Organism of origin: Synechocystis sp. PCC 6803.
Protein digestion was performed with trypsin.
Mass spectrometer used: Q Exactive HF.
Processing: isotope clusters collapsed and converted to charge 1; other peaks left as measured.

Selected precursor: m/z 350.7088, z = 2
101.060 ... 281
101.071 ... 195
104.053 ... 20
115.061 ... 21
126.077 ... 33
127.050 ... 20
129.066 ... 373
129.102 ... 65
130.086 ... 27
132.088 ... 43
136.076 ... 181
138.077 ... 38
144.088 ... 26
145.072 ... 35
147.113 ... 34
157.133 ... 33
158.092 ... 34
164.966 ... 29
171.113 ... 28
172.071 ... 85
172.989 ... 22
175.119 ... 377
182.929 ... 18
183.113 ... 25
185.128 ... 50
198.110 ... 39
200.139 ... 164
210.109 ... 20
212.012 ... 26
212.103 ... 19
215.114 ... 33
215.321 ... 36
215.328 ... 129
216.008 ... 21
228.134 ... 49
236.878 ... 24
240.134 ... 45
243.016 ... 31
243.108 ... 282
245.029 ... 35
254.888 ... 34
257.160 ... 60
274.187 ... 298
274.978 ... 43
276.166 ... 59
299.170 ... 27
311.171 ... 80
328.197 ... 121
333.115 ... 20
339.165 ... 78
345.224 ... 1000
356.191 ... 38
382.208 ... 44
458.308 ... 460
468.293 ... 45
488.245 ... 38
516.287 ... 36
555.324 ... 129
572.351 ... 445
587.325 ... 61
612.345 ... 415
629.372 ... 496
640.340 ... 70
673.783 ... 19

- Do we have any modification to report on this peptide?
  No modification to report.

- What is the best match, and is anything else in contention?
  * AGNLAVR | 99%

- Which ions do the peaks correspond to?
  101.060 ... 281 n/a
101.071 ... 195 a2
104.053 ... 20 n/a
115.061 ... 21 n/a
126.077 ... 33 n/a
127.050 ... 20 n/a
129.066 ... 373 b2
129.102 ... 65 n/a
130.086 ... 27 n/a
132.088 ... 43 n/a
136.076 ... 181 n/a
138.077 ... 38 n/a
144.088 ... 26 n/a
145.072 ... 35 n/a
147.113 ... 34 n/a
157.133 ... 33 internal LA-CO
158.092 ... 34 y1-NH3
164.966 ... 29 n/a
171.113 ... 28 internal AV
172.071 ... 85 internal GN
172.989 ... 22 n/a
175.119 ... 377 y1
182.929 ... 18 n/a
183.113 ... 25 n/a
185.128 ... 50 internal LA
198.110 ... 39 n/a
200.139 ... 164 internal NL-CO
210.109 ... 20 n/a
212.012 ... 26 n/a
212.103 ... 19 n/a
215.114 ... 33 a3
215.321 ... 36 n/a
215.328 ... 129 n/a
216.008 ... 21 n/a
228.134 ... 49 internal NL
236.878 ... 24 n/a
240.134 ... 45 n/a
243.016 ... 31 n/a
243.108 ... 282 b3
245.029 ... 35 n/a
254.888 ... 34 n/a
257.160 ... 60 y2-NH3
274.187 ... 298 y2
274.978 ... 43 n/a
276.166 ... 59 n/a
299.170 ... 27 internal NLA
311.171 ... 80 n/a
328.197 ... 121 y3-NH3
333.115 ... 20 n/a
339.165 ... 78 b4-NH3
345.224 ... 1000 y3
356.191 ... 38 b4
382.208 ... 44 n/a
458.308 ... 460 y4
468.293 ... 45 n/a
488.245 ... 38 n/a
516.287 ... 36 n/a
555.324 ... 129 y5-NH3
572.351 ... 445 y5
587.325 ... 61 n/a
612.345 ... 415 y6-NH3
629.372 ... 496 y6
640.340 ... 70 n/a
673.783 ... 19 n/a

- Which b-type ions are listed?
  b2, b3 and b4.

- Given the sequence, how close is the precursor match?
  Theory gives m/z 350.7087; the error is then +0.4 ppm.